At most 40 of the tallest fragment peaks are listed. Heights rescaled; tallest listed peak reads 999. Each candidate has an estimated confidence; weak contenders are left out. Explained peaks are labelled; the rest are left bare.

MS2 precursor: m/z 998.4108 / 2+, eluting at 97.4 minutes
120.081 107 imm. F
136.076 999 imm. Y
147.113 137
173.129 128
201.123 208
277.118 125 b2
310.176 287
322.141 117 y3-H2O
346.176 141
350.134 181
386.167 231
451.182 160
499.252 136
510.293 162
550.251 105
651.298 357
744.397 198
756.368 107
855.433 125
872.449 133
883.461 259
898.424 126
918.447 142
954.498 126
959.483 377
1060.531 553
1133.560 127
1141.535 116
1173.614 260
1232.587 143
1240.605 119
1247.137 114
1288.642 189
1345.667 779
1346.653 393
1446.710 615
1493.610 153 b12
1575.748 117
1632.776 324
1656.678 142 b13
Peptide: FEM[+15.9949]TPHPVEYDMYYSA, 0.45; FEMTPHPVEYDM[+15.9949]YYSA, 0.15
Positional isomers that this scan does not fully resolve.
Apparently also in the isolation window: VTYGETGDLTSQSFSLYK/2 at m/z 998.48, with y1 = 147.113; b2 = 201.123; y2 = 310.176; y4 = 510.293; b5 = 550.251; b6 = 651.298; y6 = 744.397; y7 = 872.449; y8 = 959.483; y9 = 1060.531; y10 = 1173.614; y11 = 1288.642; y12 = 1345.667; y13 = 1446.710; y14 = 1575.748; y15 = 1632.776

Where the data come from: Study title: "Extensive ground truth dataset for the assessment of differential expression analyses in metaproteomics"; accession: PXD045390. Protein digestion was performed with trypsin. Peptides were fragmented with HCD and the spectra were recorded on Orbitrap Exploris 480.